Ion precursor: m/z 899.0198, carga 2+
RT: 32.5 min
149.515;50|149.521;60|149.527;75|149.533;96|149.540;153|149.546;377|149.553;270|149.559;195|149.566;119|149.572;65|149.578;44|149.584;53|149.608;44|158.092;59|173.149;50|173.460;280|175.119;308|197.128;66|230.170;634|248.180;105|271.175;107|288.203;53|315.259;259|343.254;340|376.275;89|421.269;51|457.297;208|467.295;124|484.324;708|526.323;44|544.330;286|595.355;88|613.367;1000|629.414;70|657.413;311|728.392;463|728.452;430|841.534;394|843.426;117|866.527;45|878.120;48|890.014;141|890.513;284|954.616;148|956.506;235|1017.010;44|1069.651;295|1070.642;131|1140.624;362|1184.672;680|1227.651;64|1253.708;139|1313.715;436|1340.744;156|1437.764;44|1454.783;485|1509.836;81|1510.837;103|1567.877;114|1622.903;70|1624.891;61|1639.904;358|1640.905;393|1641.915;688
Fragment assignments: y1 +R at 175.119 | y2 +I at 288.203 | y4 +PV at 484.324 | y5 +E at 613.367 | y6 +D at 728.392 | y7 +D at 843.426 | y8 +L at 956.506 | y10 +AI at 1140.624 | y11 +L at 1253.708 | y12 +S at 1340.744 | y13 +N at 1454.783 | b1 +[+229.1629]-I at 343.254 | b2 +N at 457.297 | b3 +S at 544.330 | b4 +L at 657.413 | b5 +A at 728.452 | b6 +I at 841.534 | b7 +L at 954.616 | b8 +D at 1069.651 | b9 +D at 1184.672 | b10 +E at 1313.715 | b12 +PV at 1509.836 | y1-17 at 158.092 | y2-17 at 271.175 | y4-17 at 467.295 | y5-18 at 595.355 | y13-17 at 1437.764 | b3-18 at 526.323 | a1 at 315.259 | a4 at 629.414 | p-18^2+ at 890.014 | p-17^2+ at 890.513 | int(PV) at 197.128 | cleaved tag at 230.170 | b12 iso1 at 1510.837
Likeliest peptide: [+229.1629]-INSLAILDDEPVIR
Match probability: 99%
Next best: none
Modified residues: a TMT 6/10/11-plex tag on the N-terminus | Matched intensity: 70% | Source protein: Protein-glutamine gamma-glutamyltransferase 4 (TGM4, P49221) | Position in protein: 549-562 | Species: Homo sapiens | Neutral mass: 1796.025 Da | Stretches of unproven order: P11-V12

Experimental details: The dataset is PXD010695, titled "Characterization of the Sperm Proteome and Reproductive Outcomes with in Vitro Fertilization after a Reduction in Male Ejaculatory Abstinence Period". This sample is of Homo sapiens origin. Experimental condition: material: sperm from semen; clinical group: normal. Protein cleavage by trypsin. The instrument was Orbitrap Fusion, and the fragmentation method was HCD.